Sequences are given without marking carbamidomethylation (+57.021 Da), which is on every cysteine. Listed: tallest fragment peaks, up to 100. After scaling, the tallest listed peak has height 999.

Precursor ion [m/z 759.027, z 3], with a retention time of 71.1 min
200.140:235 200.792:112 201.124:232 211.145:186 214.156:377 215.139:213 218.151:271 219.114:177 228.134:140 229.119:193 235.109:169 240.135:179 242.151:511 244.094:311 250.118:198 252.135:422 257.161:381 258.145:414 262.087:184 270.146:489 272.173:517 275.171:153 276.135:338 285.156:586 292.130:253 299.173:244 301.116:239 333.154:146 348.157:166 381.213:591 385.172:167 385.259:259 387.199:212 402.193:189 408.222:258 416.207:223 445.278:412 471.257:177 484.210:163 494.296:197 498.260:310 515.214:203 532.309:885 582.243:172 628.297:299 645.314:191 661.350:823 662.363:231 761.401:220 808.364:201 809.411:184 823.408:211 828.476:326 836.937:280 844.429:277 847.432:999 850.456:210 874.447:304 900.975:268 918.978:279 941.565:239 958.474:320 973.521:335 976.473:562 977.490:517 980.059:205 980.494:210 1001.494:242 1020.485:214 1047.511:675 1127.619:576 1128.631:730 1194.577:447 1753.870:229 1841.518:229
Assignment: GNIFSVNEGYFAEWESGLQK (confidence 90%)
Theoretical neutral mass: 2274.0593 Da
Share of listed intensity explained: 30%
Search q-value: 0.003
Protein match: Fructose-1,6-bisphosphatase isozyme 2 (LOC113510666, A0A6J1W9W1)
Taxon: Galleria mellonella
Peak assignments:
* 257.16 = a3
* 258.15 = y2-NH3
* 275.17 = y2
* 285.16 = b3
* 299.17 = internal-GLQ
* 301.12 = internal-NEG
* 348.16 = internal-FAE
* 445.28 = y4
* 532.31 = y5
* 661.35 = y6
* 847.43 = y7
* 976.47 = y8
* 1047.51 = y9
* 1194.58 = y10

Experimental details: The analysed material came from Galleria mellonella. Experimental condition: material: saliva; time: larva; medium: beeswax. Digestion was done with trypsin. The peptides were measured on Q Exactive HF.